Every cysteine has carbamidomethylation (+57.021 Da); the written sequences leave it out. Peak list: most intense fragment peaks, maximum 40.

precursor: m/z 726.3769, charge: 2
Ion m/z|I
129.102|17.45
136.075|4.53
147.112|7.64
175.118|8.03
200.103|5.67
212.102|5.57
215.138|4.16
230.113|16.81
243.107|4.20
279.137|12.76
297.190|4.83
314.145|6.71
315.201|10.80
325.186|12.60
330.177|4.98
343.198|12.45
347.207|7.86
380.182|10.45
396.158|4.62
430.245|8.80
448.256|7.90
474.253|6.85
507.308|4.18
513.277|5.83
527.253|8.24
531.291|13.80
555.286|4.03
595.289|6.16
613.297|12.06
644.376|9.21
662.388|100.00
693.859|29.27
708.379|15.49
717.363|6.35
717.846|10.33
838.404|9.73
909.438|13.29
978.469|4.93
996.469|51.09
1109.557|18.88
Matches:
- AGTLISASEDRGFK: firm
Monoisotopic mass: 1450.7416 Da | Error: -1.6 ppm | Bonds covered: 7 of 13 | Stretches of unproven order: A1-T3, S8-D10, R11-F13
Peaks accounted for:
y1 147.112
y4 507.308
y7 838.404
y8 909.438
y9 996.469
y10 1109.557
y10^2+ 555.286
b3 230.113
b4 343.198
y1-H2O 129.102
y9-H2O 978.469
b3-H2O 212.102
b4-H2O 325.186
a4 315.201
parent-H2O^2+ 717.363

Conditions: Experimental condition: run type: standard. Fragmented using HCD. Sample: chemically synthesised peptides.